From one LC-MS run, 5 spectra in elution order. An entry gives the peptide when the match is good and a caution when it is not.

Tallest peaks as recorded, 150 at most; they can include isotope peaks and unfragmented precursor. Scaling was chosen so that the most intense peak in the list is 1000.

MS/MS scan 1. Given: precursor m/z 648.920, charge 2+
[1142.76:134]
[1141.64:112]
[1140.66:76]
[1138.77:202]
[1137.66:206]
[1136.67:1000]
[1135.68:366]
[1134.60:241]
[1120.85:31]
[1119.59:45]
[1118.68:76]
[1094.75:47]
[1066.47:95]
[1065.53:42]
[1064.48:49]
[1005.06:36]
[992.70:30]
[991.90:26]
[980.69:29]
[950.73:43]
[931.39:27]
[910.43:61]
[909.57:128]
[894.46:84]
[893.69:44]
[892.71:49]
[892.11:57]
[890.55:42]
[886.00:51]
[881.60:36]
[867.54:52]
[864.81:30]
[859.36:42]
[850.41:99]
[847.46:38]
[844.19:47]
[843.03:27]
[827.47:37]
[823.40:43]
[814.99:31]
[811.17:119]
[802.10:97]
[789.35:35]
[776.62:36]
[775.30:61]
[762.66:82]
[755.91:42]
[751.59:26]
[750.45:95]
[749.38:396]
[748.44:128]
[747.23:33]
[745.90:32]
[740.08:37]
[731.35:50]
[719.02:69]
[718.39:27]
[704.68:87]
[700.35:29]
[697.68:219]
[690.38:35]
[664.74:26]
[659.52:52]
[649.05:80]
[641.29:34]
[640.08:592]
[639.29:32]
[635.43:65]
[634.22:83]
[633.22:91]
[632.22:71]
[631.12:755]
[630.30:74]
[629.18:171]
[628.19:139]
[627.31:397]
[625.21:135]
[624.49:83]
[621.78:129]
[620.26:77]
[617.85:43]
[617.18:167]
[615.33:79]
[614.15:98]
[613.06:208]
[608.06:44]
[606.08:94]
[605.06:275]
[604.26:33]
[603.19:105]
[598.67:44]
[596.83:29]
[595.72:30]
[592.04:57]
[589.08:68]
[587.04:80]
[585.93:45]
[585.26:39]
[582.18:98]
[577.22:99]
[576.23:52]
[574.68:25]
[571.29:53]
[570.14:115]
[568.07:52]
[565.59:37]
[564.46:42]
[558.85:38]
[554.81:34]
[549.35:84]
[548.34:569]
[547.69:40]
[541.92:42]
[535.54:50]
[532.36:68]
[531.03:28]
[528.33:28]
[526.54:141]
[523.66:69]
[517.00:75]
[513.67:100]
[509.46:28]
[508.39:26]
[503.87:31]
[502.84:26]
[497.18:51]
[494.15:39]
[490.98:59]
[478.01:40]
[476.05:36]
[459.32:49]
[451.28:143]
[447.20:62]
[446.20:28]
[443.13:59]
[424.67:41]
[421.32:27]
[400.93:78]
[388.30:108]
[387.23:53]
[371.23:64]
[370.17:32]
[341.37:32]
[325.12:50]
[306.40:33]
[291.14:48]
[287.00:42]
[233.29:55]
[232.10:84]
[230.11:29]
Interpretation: not identified

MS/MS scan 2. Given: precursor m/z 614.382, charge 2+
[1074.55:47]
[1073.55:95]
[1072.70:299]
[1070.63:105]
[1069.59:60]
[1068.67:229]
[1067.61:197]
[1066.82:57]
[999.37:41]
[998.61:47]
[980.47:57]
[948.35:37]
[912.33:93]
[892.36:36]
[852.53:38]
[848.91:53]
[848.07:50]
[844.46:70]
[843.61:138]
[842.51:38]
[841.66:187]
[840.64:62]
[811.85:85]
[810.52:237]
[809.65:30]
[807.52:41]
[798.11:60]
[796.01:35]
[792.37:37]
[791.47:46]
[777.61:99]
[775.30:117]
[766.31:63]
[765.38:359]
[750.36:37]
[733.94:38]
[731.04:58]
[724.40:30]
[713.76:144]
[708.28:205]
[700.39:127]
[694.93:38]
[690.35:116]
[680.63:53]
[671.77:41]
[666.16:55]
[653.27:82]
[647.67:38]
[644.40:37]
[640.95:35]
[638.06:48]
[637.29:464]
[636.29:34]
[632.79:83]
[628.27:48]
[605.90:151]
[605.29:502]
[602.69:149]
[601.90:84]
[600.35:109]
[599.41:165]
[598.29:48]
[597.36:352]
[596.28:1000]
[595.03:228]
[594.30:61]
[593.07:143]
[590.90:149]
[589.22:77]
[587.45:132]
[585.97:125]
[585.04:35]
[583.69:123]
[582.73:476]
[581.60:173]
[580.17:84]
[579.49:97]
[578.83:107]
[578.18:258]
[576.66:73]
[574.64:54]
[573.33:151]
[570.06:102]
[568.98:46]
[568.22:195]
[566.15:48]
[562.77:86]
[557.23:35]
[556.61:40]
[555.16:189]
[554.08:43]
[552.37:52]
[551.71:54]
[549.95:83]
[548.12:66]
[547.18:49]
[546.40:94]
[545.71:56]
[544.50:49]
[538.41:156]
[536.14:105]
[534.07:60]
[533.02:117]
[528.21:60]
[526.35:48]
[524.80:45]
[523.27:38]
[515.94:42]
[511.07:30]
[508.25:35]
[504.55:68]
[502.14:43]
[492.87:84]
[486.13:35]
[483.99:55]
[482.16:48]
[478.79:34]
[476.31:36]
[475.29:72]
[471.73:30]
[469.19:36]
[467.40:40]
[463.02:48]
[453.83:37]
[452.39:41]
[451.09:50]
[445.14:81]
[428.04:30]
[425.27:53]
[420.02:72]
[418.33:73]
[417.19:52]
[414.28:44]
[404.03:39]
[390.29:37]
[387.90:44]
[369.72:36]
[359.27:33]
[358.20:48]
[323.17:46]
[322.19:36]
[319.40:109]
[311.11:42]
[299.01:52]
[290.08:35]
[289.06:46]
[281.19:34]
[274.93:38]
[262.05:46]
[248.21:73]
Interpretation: (+304.21)-LGSAGSK(+304.21)
Assignment confidence: 0.60
Lower-ranked matches: none
Peak annotations: y2 at 538.41; y6 at 810.52; b1 at 418.33; b2 at 475.29; b5 at 690.35; b6 at 777.61; parent-H2O++ at 605.29

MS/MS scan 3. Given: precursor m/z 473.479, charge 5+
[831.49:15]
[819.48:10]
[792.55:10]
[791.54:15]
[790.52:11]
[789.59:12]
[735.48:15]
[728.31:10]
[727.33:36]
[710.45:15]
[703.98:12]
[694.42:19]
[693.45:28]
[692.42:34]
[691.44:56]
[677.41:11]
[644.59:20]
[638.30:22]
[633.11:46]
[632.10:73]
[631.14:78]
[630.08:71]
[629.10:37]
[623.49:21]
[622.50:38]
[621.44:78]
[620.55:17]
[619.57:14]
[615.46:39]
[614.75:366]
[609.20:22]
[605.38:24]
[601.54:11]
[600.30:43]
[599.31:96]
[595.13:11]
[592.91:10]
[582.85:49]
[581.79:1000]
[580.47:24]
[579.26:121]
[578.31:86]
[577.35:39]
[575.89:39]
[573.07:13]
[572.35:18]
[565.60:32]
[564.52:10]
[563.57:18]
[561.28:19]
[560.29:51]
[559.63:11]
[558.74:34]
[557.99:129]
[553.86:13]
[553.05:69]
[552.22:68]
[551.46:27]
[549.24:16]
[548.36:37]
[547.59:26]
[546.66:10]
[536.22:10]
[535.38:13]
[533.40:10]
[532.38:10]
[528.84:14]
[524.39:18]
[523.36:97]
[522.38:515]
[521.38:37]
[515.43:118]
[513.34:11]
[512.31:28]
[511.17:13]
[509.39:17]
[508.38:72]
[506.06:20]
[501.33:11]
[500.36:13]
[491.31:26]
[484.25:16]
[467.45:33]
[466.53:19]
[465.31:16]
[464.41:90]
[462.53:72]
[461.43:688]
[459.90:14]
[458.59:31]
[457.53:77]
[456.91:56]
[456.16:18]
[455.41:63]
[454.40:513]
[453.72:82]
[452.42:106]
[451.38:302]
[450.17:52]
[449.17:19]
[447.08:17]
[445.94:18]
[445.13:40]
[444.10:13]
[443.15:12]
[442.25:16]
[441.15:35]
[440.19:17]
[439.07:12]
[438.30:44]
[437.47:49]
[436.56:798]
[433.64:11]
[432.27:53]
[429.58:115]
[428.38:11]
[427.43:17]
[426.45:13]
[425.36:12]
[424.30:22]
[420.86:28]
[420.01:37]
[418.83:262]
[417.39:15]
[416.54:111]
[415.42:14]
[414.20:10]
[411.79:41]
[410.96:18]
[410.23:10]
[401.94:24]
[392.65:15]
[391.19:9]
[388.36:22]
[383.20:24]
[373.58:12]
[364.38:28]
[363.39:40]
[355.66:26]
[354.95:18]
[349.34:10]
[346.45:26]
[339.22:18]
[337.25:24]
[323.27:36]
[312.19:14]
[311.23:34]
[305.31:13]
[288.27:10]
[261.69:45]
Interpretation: not identified

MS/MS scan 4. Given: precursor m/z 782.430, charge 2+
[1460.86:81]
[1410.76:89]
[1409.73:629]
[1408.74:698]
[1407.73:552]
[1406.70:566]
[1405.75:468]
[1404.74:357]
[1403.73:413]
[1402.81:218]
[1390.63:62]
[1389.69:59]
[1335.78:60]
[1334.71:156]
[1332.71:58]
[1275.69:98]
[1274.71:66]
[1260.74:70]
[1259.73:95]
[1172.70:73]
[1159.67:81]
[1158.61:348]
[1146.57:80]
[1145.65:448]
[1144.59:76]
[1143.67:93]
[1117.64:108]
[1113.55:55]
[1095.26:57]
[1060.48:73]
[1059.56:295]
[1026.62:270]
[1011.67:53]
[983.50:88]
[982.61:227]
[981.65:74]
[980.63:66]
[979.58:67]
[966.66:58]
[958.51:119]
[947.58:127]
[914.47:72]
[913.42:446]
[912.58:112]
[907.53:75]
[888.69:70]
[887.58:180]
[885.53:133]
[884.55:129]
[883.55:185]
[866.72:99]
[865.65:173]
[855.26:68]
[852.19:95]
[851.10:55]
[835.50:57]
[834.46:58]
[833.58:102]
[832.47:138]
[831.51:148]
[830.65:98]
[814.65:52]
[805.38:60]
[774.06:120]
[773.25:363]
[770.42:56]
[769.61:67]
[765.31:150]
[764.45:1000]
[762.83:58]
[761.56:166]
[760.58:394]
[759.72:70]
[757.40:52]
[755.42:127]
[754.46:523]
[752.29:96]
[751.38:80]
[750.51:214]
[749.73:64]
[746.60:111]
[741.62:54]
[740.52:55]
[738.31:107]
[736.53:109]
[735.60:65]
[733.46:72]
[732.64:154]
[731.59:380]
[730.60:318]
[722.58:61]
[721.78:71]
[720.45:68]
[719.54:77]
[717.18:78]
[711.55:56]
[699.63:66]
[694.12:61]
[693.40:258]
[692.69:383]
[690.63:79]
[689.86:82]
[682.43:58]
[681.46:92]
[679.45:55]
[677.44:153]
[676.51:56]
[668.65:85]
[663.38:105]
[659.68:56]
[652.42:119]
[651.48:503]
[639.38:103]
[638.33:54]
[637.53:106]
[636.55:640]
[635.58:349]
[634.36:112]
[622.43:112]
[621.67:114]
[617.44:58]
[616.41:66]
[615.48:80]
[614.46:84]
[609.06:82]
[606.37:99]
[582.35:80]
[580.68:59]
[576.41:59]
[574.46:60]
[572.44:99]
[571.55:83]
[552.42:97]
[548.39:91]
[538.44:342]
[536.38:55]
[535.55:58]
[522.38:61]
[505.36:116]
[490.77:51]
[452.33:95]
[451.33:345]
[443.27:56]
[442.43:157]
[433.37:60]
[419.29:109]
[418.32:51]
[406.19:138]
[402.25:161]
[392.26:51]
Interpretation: (+304.21)-TVTATFGYPFR
Assignment confidence: 0.85
Lower-ranked matches: none
Formula: C68[13C]7H111N15[15N]2O19 | Explained intensity: 16% | Backbone bonds with an ion: 8 of 10
Peak annotations: y3 at 419.29; y4 at 582.35; y5 at 639.38; y7 at 887.58; y8 at 958.51; y9 at 1059.56; y10 at 1158.61; b1 at 406.19; b2 at 505.36; b3 at 606.37; b4 at 677.44; b7 at 982.61; b8 at 1145.65; b10 at 1389.69; y3-NH3 at 402.25; b6-H2O at 907.53; parent-H2O++ at 773.25; y7 iso1 at 888.69; b7 iso1 at 983.50; y9 iso1 at 1060.48; b8 iso1 at 1146.57; y10 iso1 at 1159.67; b10 iso1 at 1390.63

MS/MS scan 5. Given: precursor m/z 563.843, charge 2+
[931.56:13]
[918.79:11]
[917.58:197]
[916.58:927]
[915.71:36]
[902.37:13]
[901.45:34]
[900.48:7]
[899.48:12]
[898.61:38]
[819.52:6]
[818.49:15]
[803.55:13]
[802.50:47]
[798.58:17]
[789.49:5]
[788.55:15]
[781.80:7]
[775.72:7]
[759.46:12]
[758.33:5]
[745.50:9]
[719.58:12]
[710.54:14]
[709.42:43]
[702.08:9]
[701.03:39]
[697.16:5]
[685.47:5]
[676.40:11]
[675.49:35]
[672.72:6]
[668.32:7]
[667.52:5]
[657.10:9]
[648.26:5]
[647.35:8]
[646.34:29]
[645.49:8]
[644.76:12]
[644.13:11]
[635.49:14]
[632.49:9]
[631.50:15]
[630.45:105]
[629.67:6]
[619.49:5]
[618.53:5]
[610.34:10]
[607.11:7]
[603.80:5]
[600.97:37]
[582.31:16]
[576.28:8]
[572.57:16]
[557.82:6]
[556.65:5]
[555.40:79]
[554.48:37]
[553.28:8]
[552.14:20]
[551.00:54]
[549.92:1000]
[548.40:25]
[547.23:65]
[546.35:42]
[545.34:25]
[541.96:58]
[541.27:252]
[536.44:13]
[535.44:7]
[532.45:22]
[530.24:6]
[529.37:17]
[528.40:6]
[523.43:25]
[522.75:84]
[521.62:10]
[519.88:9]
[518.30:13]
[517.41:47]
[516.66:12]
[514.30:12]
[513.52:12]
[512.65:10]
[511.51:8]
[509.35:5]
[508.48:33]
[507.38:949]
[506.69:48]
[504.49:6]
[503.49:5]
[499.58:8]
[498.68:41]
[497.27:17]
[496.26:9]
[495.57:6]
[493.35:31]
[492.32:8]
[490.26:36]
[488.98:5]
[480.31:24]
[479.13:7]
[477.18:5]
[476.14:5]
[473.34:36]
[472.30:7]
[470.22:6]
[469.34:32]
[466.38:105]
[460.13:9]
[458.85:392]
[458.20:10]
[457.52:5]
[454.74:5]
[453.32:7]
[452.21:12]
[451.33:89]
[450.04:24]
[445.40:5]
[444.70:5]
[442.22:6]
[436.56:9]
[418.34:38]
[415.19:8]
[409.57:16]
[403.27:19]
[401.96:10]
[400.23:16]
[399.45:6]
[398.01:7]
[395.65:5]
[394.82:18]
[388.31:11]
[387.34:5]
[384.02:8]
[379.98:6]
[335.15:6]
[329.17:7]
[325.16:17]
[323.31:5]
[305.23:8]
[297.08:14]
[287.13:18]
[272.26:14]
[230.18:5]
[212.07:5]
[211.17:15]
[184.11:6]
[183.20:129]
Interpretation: not identified

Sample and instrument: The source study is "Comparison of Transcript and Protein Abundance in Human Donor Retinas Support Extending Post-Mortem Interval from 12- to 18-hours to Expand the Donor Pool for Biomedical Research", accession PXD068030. Sample organism: Homo sapiens. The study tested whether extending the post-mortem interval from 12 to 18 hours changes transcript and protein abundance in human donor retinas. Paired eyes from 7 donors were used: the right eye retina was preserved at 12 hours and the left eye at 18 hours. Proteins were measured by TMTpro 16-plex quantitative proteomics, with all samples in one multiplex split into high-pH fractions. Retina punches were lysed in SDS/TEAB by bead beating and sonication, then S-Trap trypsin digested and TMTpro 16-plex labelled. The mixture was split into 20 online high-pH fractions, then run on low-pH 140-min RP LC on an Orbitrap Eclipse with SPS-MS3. Digest: trypsin. The measurements used Orbitrap Eclipse as the mass spectrometer and CID for fragmentation. MS2 resolution: low (0.5 m/z tolerance).